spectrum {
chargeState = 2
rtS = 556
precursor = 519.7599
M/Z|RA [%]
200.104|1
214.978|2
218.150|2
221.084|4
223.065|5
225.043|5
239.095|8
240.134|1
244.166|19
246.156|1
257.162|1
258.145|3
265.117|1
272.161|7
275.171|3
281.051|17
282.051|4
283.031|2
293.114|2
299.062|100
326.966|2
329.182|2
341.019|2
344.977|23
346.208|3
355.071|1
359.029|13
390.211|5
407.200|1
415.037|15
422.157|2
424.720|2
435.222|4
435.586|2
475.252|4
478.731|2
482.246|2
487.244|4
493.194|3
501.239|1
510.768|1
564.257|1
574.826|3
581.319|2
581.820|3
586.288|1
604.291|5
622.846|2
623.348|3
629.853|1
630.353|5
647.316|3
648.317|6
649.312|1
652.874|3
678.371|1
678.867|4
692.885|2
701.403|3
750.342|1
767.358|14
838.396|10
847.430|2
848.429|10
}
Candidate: K[+72.0211]AYEEAQK, probable
Modified residues: lactylation on K1
Formula: C45H71N11O17
Calculated mass: 1037.5029 Da
Protein: Pre-mRNA-splicing factor ATP-dependent RNA helicase DHX16 (DHX16, O60231)
Residues: 203-210
Residues the ladder does not order: Q7-K8
Annotation: y2 = 275.171, y3 = 346.208, y4 = 475.252, y5 = 604.291, y6 = 767.358, y7 = 838.396, b2 = 272.161, b3 = 435.222, b4 = 564.257, y2-H2O = 257.162, y2-NH3 = 258.145, y3-NH3 = 329.182, y5-H2O = 586.288, y6-NH3 = 750.342, a2 = 244.166, int. YEE = 422.157, int. AYEE = 493.194

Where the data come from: Species sampled: Homo sapiens. Experimental condition: strain: HepG2; material: cells; health: hepatoblastoma; genotype: SIRT1 knockout; extract: lysine lactylation peptide enrichment (pan anti-Kla). Digestion: trypsin. Fragment spectra were generated by HCD and measured on Q Exactive HF.